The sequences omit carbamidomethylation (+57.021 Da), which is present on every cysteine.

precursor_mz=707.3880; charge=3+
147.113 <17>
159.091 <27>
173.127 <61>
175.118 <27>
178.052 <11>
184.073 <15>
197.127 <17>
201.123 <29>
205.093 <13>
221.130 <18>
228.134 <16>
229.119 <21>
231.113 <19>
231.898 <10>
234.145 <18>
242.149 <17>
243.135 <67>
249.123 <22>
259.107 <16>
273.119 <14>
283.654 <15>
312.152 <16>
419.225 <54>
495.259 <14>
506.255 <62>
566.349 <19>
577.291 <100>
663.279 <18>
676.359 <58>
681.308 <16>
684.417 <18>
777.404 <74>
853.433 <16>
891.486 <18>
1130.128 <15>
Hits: {"EFGLLDTIVELLTVASGQSK": "very likely"}
Elemental formula: C95H158N22O32
Mass error: +0.4 ppm
Intensity explained: 63%
Bond coverage: 7 of 19
Neutral mass: 2119.142 Da
Residues whose order the peaks leave open: E1-L12, G17-Q18
Explained peaks: 147.113 y1; 173.127 internal-TV-CO; 201.123 internal-TV; 229.119 internal-LD; 234.145 y2; 243.135 internal-EL; 249.123 a2; 259.107 b2-H2O; 273.119 internal-SGQ; 419.225 y4; 506.255 y5; 577.291 y6; 676.359 y7; 777.404 y8

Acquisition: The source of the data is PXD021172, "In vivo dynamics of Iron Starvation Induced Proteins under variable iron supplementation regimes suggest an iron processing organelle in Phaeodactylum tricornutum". The biological material was derived from Phaeodactylum tricornutum. Experimental condition: material: cells. The digest was prepared with trypsin. MS used: Q Exactive Plus.